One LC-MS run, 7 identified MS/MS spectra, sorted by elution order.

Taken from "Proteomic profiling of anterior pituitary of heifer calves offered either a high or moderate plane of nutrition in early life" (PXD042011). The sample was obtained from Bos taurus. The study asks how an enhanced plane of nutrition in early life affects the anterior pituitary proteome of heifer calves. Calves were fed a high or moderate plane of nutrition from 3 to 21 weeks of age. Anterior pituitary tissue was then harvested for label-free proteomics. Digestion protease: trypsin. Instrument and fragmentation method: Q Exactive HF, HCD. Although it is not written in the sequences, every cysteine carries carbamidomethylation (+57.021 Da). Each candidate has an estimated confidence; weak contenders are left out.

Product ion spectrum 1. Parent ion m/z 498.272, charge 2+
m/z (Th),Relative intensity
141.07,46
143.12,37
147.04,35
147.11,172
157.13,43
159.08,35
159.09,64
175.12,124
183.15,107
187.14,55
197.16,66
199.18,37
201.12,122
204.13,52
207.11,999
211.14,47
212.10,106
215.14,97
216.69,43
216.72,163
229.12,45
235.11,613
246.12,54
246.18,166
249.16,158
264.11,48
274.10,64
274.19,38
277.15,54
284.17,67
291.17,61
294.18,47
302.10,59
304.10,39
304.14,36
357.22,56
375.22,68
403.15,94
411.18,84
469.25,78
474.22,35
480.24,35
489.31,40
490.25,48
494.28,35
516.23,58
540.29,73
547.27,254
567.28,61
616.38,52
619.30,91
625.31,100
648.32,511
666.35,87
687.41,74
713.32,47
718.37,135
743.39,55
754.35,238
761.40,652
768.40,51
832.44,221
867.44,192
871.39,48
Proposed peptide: KLEMYGVR [strong, 90%]
PTMs: none
Molecular formula: C44H74N12O12S
Fragment annotation: 175.12 = y(1) | 274.19 = y(2) | 494.28 = y(4) | 625.31 = y(5) | 754.35 = y(6) | 867.44 = y(7)
Probable second peptide in the scan: YALTGDEVK, charge 2, m/z 498.26; its peaks: 147.11 = y(1) | 235.11 = b(2) | 246.18 = y(2) | 375.22 = y(3) | 490.25 = y(4) | 547.27 = y(5) | 648.32 = y(6) | 761.40 = y(7) | 832.44 = y(8)

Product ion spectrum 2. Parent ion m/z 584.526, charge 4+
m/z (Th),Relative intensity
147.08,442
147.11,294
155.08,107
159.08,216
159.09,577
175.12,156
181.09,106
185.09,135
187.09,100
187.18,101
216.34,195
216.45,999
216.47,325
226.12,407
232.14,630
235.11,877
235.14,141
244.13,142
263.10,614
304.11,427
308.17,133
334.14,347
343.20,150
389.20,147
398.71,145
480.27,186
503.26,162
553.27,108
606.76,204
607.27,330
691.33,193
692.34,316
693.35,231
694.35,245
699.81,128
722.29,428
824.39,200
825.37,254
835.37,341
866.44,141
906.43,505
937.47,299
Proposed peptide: HIRDSVSAAWNTYDTDRDGR [strong, 90%]
PTMs: none
Molecular formula: C97H147N33O35
Fragment annotation: 159.09 = Imm-W | 175.12 = y(1) | 232.14 = y(2) | 389.20 = b(7)-H2O++ | 503.26 = y(4) | 553.27 = b(10)-H2O++ | 606.76 = y(10)++ | 699.81 = y(11)++ | 866.44 = b(8) | 937.47 = b(9)

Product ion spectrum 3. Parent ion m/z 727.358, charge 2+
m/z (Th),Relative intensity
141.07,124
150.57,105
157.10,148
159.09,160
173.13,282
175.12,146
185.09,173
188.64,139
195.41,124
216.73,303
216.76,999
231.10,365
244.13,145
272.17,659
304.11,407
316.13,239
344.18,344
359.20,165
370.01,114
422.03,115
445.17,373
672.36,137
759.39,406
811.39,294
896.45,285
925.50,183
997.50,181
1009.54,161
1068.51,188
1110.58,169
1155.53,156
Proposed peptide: WEELHSLASEPR [very strong, 99%]
PTMs: none
Molecular formula: C64H96N18O21
Fragment annotation: 159.09 = Imm-W | 175.12 = y(1) | 272.17 = y(2) | 316.13 = b(2) | 445.17 = b(3) | 672.36 = y(6) | 759.39 = y(7) | 896.45 = y(8) | 1009.54 = y(9)

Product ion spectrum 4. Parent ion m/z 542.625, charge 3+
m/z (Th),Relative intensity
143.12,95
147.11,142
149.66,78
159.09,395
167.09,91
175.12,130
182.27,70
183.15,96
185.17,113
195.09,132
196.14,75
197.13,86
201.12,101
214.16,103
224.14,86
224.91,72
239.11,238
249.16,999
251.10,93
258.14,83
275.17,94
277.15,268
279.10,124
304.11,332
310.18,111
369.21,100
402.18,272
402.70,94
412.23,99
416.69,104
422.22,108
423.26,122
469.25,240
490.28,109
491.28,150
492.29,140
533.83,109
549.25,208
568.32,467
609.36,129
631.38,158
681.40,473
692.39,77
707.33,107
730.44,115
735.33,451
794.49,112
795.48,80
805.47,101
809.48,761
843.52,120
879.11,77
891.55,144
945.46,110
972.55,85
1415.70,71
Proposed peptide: THYFWPLLVGHQK [very strong, 99%]
PTMs: none
Molecular formula: C80H112N20O17
Fragment annotation: 147.11 = y(1) | 159.09 = Imm-W | 239.11 = b(2) | 258.14 = y(2)-NH3 | 275.17 = y(2) | 402.18 = b(3) | 412.23 = y(3) | 416.69 = b(6)++ | 422.22 = int. VGHQ | 469.25 = y(4) | 549.25 = b(4) | 568.32 = y(5) | 681.40 = y(6) | 707.33 = a(5) | 735.33 = b(5) | 794.49 = y(7) | 891.55 = y(8) | 945.46 = b(7)

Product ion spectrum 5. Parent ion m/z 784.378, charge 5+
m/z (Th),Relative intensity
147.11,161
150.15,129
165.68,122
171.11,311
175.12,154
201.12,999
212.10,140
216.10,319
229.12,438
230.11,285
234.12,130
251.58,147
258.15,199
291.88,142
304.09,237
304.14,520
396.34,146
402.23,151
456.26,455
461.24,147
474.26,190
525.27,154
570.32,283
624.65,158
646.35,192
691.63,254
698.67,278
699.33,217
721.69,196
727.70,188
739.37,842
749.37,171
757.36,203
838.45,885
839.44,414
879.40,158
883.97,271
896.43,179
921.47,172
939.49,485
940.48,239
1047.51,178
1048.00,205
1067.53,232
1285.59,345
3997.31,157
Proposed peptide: DLARPGEVTQSQAFDFEFTHVEKPYESYTGQNVK [strong, 90%]
PTMs: none
Molecular formula: C175H257N45O58
Fragment annotation: 147.11 = y(1) | 201.12 = a(2) | 212.10 = int. TQ-H2O | 216.10 = int. QS | 229.12 = b(2) | 230.11 = int. TQ | 258.15 = int. EK | 456.26 = b(4) | 461.24 = b(9)-H2O++ | 525.27 = b(10)-H2O++ | 646.35 = y(6) | 739.37 = b(7) | 838.45 = b(8) | 896.43 = y(8) | 921.47 = b(9)-H2O | 939.49 = b(9) | 940.48 = y(16)++ | 1067.53 = b(10) | 1285.59 = y(11)

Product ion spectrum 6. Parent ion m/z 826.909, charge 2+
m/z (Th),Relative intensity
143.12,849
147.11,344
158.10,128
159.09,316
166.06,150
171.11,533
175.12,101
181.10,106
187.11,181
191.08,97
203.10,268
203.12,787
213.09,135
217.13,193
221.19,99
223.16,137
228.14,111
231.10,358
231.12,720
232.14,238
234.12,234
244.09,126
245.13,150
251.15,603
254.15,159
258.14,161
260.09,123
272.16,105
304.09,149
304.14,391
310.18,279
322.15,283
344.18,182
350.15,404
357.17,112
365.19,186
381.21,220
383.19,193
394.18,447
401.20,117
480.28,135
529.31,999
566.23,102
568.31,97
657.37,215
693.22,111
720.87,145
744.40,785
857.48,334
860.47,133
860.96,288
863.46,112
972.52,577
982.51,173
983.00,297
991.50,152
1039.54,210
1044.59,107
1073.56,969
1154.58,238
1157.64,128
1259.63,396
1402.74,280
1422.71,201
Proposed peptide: MVYWTDISQPSIGR [very strong, 99%]
PTMs: none
Molecular formula: C74H113N19O22S
Fragment annotation: 143.12 = int. IG-CO | 159.09 = Imm-W | 171.11 = int. IG | 175.12 = y(1) | 203.12 = a(2) | 231.12 = b(2) | 232.14 = y(2) | 258.14 = int. SIG | 322.15 = int. YW-CO | 350.15 = int. YW | 394.18 = b(3) | 529.31 = y(5) | 566.23 = int. YWTD | 657.37 = y(6) | 744.40 = y(7) | 857.48 = y(8) | 972.52 = y(9) | 1073.56 = y(10) | 1259.63 = y(11) | 1422.71 = y(12)

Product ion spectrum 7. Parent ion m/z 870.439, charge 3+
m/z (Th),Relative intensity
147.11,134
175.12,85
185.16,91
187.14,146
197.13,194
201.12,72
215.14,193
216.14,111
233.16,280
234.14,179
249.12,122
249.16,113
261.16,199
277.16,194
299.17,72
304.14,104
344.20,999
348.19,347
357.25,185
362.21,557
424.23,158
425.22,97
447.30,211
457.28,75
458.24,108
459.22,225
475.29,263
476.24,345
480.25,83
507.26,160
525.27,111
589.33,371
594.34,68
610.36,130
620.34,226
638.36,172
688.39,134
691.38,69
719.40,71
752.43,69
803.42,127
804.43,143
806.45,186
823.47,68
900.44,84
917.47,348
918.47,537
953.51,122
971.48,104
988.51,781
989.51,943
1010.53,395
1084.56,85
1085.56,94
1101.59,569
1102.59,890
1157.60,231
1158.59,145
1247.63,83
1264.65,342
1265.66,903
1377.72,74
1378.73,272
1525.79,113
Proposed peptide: SKPFAFGNSSATGSLFGFSFNTPLK [strong, 90%]
PTMs: none
Molecular formula: C122H177N29O35
Fragment annotation: 147.11 = y(1) | 216.14 = b(2) | 357.25 = y(3) | 425.22 = b(8)++ | 719.40 = y(6) | 806.45 = y(7) | 953.51 = y(8) | 1010.53 = y(9) | 1157.60 = y(10)